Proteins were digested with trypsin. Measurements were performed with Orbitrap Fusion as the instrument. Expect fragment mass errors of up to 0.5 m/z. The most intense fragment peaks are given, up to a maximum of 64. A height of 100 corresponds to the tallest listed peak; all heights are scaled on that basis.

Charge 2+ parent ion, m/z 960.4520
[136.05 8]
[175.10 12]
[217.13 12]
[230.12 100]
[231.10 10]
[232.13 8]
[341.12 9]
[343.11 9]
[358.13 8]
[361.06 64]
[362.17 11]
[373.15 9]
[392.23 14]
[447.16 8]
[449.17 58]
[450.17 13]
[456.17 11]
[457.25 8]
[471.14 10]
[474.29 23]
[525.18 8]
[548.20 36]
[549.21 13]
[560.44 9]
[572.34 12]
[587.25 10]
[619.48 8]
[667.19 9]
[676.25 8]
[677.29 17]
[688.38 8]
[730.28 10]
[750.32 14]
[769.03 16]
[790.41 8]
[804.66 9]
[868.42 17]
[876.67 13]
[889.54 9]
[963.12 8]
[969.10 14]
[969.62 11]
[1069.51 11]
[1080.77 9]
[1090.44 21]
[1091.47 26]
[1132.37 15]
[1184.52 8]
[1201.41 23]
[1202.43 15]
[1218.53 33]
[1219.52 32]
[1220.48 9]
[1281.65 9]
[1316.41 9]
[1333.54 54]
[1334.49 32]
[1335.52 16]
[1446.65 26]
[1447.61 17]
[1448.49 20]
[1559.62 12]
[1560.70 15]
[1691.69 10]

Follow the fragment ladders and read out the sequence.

Precursor m/z 960.4520, charge 2+, neutral mass 1918.889 Da.

The y ions, taken from the C-terminus, build up from water plus a proton (19.018):
y1 175.10: +156.08 = R
y2 232.13: +57.03 = G
y3 392.23: +160.10 = C(+57.02)
y4 449.17: +56.94 = G
y5 548.20: +99.03 = V
y6 677.29: +129.09 = E
y7 790.41: +113.12 = L/I
y? 1090.44: +300.03 = a gap consistent with H + Y, or N + W
y? 1218.53: +128.09 = K/Q
y? 1333.54: +115.01 = D
y? 1446.65: +113.11 = L/I
y? 1559.62: +112.97 = L/I
Interval from the last y ion to the full peptide (MH+): 360.28 = a stretch of undetermined residues

b ions read from the N-terminal end; the starting point is a proton (1.007):
b2 230.12: +229.11 = a gap consistent with D + N, or K/Q + T
b3 361.06: +130.94 = M
b4 474.29: +113.23 = L/I
b5 587.25: +112.96 = L/I

The steps fix [229.11]MLLD(K/Q)[300.03]LEVGC[Carbamidomethyl]GR, where a mass stands for residues that they leave open. Read L as L or I.

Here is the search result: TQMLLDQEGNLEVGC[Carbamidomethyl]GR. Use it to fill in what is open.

The gap of 229.11 is TQ, calculated 229.106.
The gap of 300.03 is EGN, calculated 300.107.
Whole peptide: calculated 1918.888 Da, measured 1918.889.

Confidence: 99%
Peak assignments: {"175.10": "y1", "232.13": "y2", "392.23": "y3", "449.17": "y4", "548.20": "y5", "677.29": "y6", "790.41": "y7", "1090.44": "y10", "1218.53": "y11", "1333.54": "y12", "667.19": "y12²⁺", "1446.65": "y13", "1559.62": "y14", "230.12": "b2", "361.06": "b3", "474.29": "b4", "587.25": "b5", "343.11": "b3-H2O", "456.17": "b4-H2O", "362.17": "b3 M+1", "450.17": "y4 M+1", "549.21": "y5 M+1", "1334.49": "y12 M+1", "1447.61": "y13 M+1"}